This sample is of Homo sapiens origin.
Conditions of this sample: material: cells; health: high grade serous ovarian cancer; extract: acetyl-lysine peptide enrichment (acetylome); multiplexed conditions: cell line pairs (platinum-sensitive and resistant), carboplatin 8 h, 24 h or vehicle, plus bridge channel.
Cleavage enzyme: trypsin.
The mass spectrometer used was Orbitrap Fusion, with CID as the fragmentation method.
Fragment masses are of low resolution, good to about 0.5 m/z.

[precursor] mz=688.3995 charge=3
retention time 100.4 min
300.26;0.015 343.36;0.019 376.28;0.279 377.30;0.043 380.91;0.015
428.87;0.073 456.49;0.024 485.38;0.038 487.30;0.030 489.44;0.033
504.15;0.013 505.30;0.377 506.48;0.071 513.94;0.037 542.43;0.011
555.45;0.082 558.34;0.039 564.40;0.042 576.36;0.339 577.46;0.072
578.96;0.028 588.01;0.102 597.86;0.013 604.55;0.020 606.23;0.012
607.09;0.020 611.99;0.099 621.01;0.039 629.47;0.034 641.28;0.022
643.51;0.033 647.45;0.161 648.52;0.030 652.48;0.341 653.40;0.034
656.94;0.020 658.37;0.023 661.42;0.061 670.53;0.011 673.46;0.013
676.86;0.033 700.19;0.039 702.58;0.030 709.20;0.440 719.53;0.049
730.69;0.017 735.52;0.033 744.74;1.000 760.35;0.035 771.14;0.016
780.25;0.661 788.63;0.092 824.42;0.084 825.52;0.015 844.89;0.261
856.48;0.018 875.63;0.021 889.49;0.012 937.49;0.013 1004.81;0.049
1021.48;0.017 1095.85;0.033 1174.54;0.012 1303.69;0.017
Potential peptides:
#1 (+229.16)-LLGQFSEK(+42.01)ELAAEK(+229.16) - confident, 99%
Modifications: a TMT 6/10/11-plex tag on the N-terminus, acetylation on K8 and a TMT 6/10/11-plex tag on K14
Elemental formula: C88[13C]8H157N19[15N]2O28
Share of listed intensity explained: 78%
Bond coverage: 9 of 13
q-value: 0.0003
Organism: Homo sapiens
Measured neutral mass: 2062.177 Da
Residues whose order the peaks leave open: L1-L2, G3-F5, E7-K8
Peak annotations: 376.28 is y1, 377.30 is y1 M+1, 456.49 is b2, 485.38 is a3, 487.30 is y2-H2O, 505.30 is y2, 506.48 is y2 M+1, 558.34 is y3-H2O, 576.36 is y3, 577.46 is y3 M+1, 578.96 is b8-H2O^2, 588.01 is b8^2, 643.51 is b9-H2O^2, 647.45 is y4, 648.52 is y4 M+1, 652.48 is b9^2, 709.20 is b10^2, 735.52 is b11-H2O^2, 744.74 is b11^2, 780.25 is b12^2, 788.63 is b5, 844.89 is b13^2, 875.63 is b6